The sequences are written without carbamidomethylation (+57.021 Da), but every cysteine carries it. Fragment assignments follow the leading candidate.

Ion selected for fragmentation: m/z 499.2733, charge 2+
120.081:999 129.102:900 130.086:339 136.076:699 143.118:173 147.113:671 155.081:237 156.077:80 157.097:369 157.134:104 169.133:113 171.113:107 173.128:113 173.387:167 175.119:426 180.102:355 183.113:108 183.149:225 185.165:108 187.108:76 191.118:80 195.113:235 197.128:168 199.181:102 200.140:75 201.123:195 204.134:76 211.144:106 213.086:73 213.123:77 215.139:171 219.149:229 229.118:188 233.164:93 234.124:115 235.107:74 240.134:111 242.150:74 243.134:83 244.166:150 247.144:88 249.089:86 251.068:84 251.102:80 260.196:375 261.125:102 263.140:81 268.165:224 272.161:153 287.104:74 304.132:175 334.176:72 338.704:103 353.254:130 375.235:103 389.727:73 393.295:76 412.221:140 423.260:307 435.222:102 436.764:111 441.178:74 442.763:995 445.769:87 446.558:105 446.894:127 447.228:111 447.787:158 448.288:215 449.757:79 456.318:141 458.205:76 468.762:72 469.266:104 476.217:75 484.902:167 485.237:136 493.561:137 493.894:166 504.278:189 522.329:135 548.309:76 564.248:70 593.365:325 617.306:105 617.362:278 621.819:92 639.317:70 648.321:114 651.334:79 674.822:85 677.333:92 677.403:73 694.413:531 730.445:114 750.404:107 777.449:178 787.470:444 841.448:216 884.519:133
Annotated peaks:
* 147.113 = y1
* 260.196 = y2
* 423.260 = y3
* 522.329 = y4
* 593.365 = y5
* 694.413 = y6
* 841.448 = y7
* 157.097 = b1
* 304.132 = b2
* 476.217 = b4
* 130.086 = y1-17
* 338.704 = y6-18^2+
* 777.449 = y7-64
* 412.221 = y7-18^2+
* 240.134 = b2-64
* 458.205 = b4-18
* 129.102 = a1
* 272.161 = int TAV
* 334.176 = int AVY
* 435.222 = int TAVY
* 136.076 = imm Y
Proposed sequence: [Carbamyl]-LM[Oxidation]TAVYIK (prob. 90%)
Formula: C45H76N10O13S
Calculated mass: 996.5314 Da
Mass error: +0.6 ppm
Bond coverage: 7 of 7
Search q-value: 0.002

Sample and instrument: Recorded for this sample: organism: human gut microbiota; material: fecal microbes (stool). Proteolysis was carried out with trypsin. Peptides were fragmented with HCD and the spectra were recorded on Orbitrap Fusion.